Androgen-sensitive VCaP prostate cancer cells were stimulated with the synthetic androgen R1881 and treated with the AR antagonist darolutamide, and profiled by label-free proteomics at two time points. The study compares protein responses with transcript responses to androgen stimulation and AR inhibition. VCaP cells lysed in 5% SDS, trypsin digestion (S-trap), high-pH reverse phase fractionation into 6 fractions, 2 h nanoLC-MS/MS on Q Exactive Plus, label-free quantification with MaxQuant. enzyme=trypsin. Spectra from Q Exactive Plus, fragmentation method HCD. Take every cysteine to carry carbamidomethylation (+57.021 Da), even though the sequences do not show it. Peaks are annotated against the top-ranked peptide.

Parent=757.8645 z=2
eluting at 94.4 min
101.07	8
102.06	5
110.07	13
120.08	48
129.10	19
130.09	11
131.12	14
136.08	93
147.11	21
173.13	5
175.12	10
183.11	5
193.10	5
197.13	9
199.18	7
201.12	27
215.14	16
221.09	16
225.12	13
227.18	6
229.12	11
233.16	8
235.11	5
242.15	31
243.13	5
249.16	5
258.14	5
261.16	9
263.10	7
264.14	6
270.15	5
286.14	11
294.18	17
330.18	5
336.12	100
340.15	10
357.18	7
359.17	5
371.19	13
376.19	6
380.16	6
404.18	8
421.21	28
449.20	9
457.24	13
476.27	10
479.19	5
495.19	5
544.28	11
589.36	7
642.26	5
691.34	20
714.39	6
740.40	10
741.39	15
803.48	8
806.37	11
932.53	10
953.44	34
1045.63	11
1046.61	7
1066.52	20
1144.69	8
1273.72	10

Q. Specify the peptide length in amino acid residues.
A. It contains 12 residues.

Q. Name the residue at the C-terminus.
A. The residue is lysine (K).

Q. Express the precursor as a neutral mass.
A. 1513.714 Da, the result of (m/z minus 1.00728) times 2.

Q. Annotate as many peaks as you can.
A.
- 120.08: F immonium
- 129.10: y1-H2O
- 130.09: y1-NH3
- 136.08: Y immonium
- 147.11: y1
- 193.10: a2
- 199.18: int. II-CO
- 201.12: int. DI-CO
- 221.09: b2
- 227.18: int. II
- 229.12: int. DI
- 233.16: int. IF-CO
- 235.11: int. FS
- 261.16: int. IF
- 263.10: int. FD
- 286.14: int. GDI
- 294.18: y2
- 336.12: b3
- 376.19: int. IFD
- 421.21: a4
- 449.20: b4
- 457.24: y3
- 544.28: y4
- 691.34: y5
- 806.37: y6
- 953.44: y7
- 1066.52: y8

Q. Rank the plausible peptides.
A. YGDIIFDFSYFK
Confidence: very high
Alternative assignments: n/a
Likely also present: LQEVIETLLSLEK, 2+, precursor 757.94. Ions: b2 242.15, b3 371.19, y4 476.27, y5 589.36, y8 932.53, y11 1273.72